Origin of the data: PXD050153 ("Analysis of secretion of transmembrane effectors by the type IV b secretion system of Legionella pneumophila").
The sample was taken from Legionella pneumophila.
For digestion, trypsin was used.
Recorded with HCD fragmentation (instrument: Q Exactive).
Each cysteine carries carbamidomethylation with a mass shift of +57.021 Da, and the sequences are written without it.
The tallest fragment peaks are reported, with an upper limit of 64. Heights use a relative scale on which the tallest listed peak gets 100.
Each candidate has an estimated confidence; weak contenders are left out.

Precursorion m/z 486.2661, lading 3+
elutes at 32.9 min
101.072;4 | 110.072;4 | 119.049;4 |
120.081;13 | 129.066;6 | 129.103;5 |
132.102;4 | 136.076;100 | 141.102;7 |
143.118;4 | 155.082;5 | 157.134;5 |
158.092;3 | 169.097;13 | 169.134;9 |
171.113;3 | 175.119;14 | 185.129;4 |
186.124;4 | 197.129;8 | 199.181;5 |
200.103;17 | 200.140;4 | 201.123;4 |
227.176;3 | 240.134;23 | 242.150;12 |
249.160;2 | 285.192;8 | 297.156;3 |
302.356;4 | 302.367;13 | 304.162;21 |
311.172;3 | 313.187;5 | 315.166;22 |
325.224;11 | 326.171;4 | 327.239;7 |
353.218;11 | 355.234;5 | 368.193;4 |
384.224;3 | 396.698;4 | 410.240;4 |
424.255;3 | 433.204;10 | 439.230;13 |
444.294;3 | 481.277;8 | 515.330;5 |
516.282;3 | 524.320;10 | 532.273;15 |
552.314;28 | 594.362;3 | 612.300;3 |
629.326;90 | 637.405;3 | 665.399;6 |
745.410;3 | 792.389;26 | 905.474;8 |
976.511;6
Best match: AGALPAAIYPVEER - very high
Calculated mass: 1455.7722 Da; Precursor mass error: +2.9 ppm; Backbone bonds with an ion: 12 of 13; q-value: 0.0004; Order taken from the database: A1-G2
Identified fragments: {"immonium Y": 136.076, "y5": 629.326, "b7": 552.314, "y6": 792.389, "int PAA": 240.134, "y5++": 315.166, "y2": 304.162, "b3": 200.103, "y4": 532.273, "y1": 175.119, "int PA": 169.097, "int GAL": 242.150, "int ALPA": 353.218, "y3": 433.204, "a7": 524.320, "int PV-CO": 169.134, "a4": 285.192, "b6": 481.277, "int PV": 197.129, "y7": 905.474, "int PA-CO": 141.102, "b2": 129.066, "b8": 665.399, "y8": 976.511, "int AL-CO": 157.134, "b4": 313.187, "a2": 101.072, "b5": 410.240, "int PVE": 326.171, "y6++": 396.698, "int AL": 185.129, "y1-NH3": 158.092, "a8": 637.405, "y5-NH3": 612.300, "int PAAIY": 516.282}